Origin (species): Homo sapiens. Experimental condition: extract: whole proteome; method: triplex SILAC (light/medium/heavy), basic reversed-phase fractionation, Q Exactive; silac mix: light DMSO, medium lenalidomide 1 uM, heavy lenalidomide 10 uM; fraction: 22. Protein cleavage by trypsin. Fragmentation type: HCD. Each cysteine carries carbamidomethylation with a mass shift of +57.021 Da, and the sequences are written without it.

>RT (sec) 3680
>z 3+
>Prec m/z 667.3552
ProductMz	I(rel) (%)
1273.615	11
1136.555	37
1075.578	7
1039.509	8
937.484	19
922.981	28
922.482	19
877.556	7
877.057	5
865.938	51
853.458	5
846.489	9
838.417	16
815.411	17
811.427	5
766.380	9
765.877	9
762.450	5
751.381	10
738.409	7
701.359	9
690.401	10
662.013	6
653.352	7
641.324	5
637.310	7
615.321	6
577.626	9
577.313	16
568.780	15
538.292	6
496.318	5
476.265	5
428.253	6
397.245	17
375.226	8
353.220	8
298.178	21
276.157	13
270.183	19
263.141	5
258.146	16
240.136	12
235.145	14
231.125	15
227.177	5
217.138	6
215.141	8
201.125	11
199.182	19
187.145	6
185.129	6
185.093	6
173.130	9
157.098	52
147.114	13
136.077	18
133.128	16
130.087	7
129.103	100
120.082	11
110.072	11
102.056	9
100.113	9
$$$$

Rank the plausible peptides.
- [+43.0058]-IITVEKHPDADSLYVEK - almost certain

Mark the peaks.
{"a1": 129.103, "b1": 157.098, "y15^2+": 865.938, "y10": 1136.555, "y16^2+ M+1": 922.981, "b2": 270.183, "y16^2+": 922.482, "imm Y": 136.077, "y14^2+": 815.411, "y2-18": 258.146, "y10^2+": 568.780, "int(YV-28)": 235.145, "y2": 276.157, "y1": 147.114, "y11": 1273.615, "int(TV)": 201.125, "imm H": 110.072, "y13^2+ M+1": 766.380, "b7-18": 846.489, "y15^3+": 577.626, "int(TV-28)": 173.130, "imm E": 102.056, "y12^2+": 701.359, "y13^2+": 765.877, "int(IT)": 215.141, "b3-18": 353.220, "y3": 375.226, "y9": 1039.509, "y1-17": 130.087, "y11^2+": 637.310, "y6": 738.409, "y16^3+": 615.321, "y4": 538.292, "int(IT-28)": 187.145, "int(YV)": 263.141}